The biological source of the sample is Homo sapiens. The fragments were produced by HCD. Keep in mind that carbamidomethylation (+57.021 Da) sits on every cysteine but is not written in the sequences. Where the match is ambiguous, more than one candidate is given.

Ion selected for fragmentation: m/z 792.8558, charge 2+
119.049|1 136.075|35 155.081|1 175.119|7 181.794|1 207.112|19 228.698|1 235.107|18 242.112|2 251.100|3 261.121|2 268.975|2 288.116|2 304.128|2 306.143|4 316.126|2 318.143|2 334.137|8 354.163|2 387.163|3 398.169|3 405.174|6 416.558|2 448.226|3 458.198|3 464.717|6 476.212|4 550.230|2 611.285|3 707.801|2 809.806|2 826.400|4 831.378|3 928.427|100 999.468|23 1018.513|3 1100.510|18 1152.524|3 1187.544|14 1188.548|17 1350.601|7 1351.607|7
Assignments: {"y7": 928.427, "Y immonium": 136.075, "y8": 999.468, "a2": 207.112, "b2": 235.107, "y9": 1100.510, "y10 13C": 1188.548, "y10": 1187.544, "y11 13C": 1351.607, "y1": 175.119, "y11": 1350.601, "y7 2+": 464.717, "b3": 398.169, "y6": 831.378, "internal-YS": 251.100, "y4": 611.285, "y3": 448.226, "internal-PGY": 318.143, "internal-PG": 155.081}
Call: YAYSTAPGYYSWR
How sure: 0.99
Formula: C76H97N17O21 | Calculated mass: 1583.7045 Da | Precursor error: -4.7 ppm | Cleavages seen: 9 of 12 | Protein's organism: Homo sapiens | Neutral mass: 1583.697 Da